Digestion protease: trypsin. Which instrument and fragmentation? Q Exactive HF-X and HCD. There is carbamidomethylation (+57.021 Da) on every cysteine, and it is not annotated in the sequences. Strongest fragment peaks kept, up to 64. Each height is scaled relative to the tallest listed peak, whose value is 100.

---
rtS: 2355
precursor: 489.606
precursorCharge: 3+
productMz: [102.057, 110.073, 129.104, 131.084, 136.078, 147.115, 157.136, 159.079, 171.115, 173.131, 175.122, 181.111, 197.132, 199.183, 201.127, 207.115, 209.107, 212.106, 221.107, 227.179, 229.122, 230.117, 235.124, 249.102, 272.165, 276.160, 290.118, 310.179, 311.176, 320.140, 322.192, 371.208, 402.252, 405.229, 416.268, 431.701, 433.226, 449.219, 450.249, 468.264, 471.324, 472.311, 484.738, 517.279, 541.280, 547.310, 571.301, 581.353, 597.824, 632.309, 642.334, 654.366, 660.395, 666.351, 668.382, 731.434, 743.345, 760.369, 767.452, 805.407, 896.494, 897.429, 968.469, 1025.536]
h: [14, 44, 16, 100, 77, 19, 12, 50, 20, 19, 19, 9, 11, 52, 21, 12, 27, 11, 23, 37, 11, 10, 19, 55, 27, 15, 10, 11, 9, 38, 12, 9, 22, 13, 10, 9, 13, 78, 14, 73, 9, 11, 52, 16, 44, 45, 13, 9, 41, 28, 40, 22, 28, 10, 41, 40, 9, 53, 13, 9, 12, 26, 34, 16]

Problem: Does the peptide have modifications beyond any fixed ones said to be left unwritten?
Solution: No, none.

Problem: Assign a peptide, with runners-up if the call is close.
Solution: LGATVEEVSLPHSK
Confidence in the match: 99%

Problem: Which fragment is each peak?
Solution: 147.12 y1+ | 371.21 y3+ | 468.26 y4+ | 581.35 y5+ | 668.38 y6+ | 767.45 y7+ | 896.49 y8+ | 1025.54 y9+ | 171.12 b2+ | 129.10 y1-H2O+ | 450.25 y4-H2O+ | 102.06 immonium E | 110.07 immonium H
Another precursor seems to contribute: SALLIAHQDDINR/3 at m/z 489.27, with 159.08 b2+ | 175.12 y1+ | 272.17 b3+ | 402.25 y3+ | 517.28 y4+ | 632.31 y5+ | 760.37 y6+ | 897.43 y7+ | 968.47 y8+